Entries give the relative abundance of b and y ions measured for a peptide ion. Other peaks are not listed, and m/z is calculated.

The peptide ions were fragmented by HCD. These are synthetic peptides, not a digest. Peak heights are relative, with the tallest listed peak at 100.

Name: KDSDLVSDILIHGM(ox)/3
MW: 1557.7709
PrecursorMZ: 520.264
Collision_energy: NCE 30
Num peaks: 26
166.053 12 y1
223.075 5 y2
244.129 6 b2
293.655 9 y5²⁺
329.674 9 b6²⁺
331.161 2 b3
350.197 11 y6²⁺
360.134 46 y3
373.190 6 b7²⁺
407.710 1 y7²⁺
430.703 2 b8²⁺
446.188 16 b4
451.226 5 y8²⁺
473.218 59 y4
487.245 1 b9²⁺
559.272 100 b5
586.302 80 y5
658.341 40 b6
697.370 4 b13²⁺
699.386 24 y6
745.373 6 b7
814.413 17 y7
860.400 45 b8
901.445 39 y8
973.484 13 b9
1086.568 2 b10

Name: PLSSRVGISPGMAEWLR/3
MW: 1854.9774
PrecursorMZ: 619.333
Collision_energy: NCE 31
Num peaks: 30
175.119 13 y1
211.144 16 b2
288.203 3 y2
298.176 2 b3
349.203 3 b7²⁺
403.205 1 y6²⁺
405.745 3 b8²⁺
449.261 10 b9²⁺
474.282 9 y3
480.242 37 y8²⁺
497.788 2 b10²⁺
523.758 9 y9²⁺
526.298 8 b11²⁺
541.309 1 b5
603.325 12 y4
627.337 2 b13²⁺
674.362 25 y5
691.858 1 b14²⁺
697.399 6 b7
779.912 7 y14²⁺
805.403 10 y6
810.483 12 b8
823.428 100 y15²⁺
841.440 3 b16²⁺
862.424 22 y7
879.970 50 y16²⁺
897.515 19 b9
959.477 26 y8
1046.509 7 y9
1051.589 5 b11

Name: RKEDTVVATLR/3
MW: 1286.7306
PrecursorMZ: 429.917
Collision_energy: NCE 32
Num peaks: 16
175.119 22 y1
265.140 6 b4²⁺
285.203 2 b2
288.203 6 y2
315.664 5 b5²⁺
365.198 5 b6²⁺
389.251 29 y3
414.246 5 b3
460.288 100 y4
529.273 26 b4
559.356 94 y5
630.321 19 b5
658.425 7 y6
729.389 22 b6
759.472 2 y7
828.457 1 b7

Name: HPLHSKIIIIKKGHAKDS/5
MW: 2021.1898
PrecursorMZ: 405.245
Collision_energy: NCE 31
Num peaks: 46
106.050 20 y1
221.077 17 y2
234.134 3 b6³⁺
235.119 54 b2
243.135 36 b4²⁺
271.829 2 b7³⁺
279.138 10 y5²⁺
286.651 5 b5²⁺
307.648 3 y6²⁺
309.524 6 b8³⁺
328.526 7 y9³⁺
348.203 55 b3
349.172 21 y3
350.698 44 b6²⁺
366.221 9 y10³⁺
371.696 29 y7²⁺
403.915 6 y11³⁺
407.240 65 b7²⁺
420.209 31 y4
435.743 96 y8²⁺
441.610 5 y12³⁺
463.782 70 b8²⁺
484.308 7 y13³⁺
485.262 15 b4
489.317 5 b13³⁺
492.285 100 y9²⁺
513.319 10 y14³⁺
520.324 22 b9²⁺
548.827 60 y10²⁺
557.268 13 y5
558.682 3 b15³⁺
559.005 20 y15³⁺
572.294 5 b5
596.700 5 y16³⁺
605.369 31 y11²⁺
614.289 38 y6
661.911 13 y12²⁺
700.389 8 b6
725.959 4 y13²⁺
742.384 50 y7
769.475 3 y14²⁺
813.473 6 b7
870.479 19 y8
926.557 4 b8
983.563 8 y9
1096.647 3 y10

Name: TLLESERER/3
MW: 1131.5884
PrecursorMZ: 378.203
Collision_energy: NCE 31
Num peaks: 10
175.119 12 y1
215.139 18 b2
230.635 7 y3²⁺
304.162 3 y2
338.672 21 y5²⁺
403.194 17 y6²⁺
459.736 100 y7²⁺
516.278 19 y8²⁺
676.337 3 y5
805.380 2 y6

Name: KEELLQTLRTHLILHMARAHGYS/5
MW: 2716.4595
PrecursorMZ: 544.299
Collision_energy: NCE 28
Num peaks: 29
106.050 24 y1
269.113 8 y2
326.135 3 y3
371.221 2 b9³⁺
381.188 6 y7²⁺
387.187 4 b3
419.217 4 y11³⁺
446.708 2 y8²⁺
450.589 5 b11³⁺
456.912 6 y12³⁺
488.284 2 b12³⁺
500.271 23 b4
515.238 20 y9²⁺
571.780 34 y10²⁺
588.314 6 y15³⁺
613.356 100 b5
626.009 10 y16³⁺
628.322 28 y11²⁺
659.692 45 y17³⁺
675.380 33 b11²⁺
684.864 11 y12²⁺
702.378 45 y18³⁺
731.922 12 b12²⁺
740.072 10 y19³⁺
761.369 7 y7
788.464 9 b13²⁺
817.125 5 b21³⁺
892.409 6 y8
1029.468 3 y9

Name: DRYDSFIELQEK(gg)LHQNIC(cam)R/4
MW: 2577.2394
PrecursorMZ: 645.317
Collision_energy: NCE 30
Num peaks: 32
175.119 4 y1
272.135 1 b2
319.132 2 b5²⁺
335.150 6 y2
392.667 3 b6²⁺
414.201 5 y6²⁺
448.234 3 y3
449.209 4 b7²⁺
470.743 4 y7²⁺
480.577 2 y10³⁺
513.730 6 b8²⁺
518.272 9 y11³⁺
550.226 6 b4
561.286 2 y12³⁺
562.277 11 y4
591.812 18 y8²⁺
598.981 2 y13³⁺
637.258 28 b5
656.333 41 y9²⁺
690.335 15 y5
720.362 43 y10²⁺
776.904 58 y11²⁺
784.326 100 b6
827.394 19 y6
841.426 58 y12²⁺
897.410 29 b7
897.968 12 y13²⁺
940.478 9 y7
1026.453 36 b8
1139.537 4 b9
1182.616 2 y8
1311.659 1 y9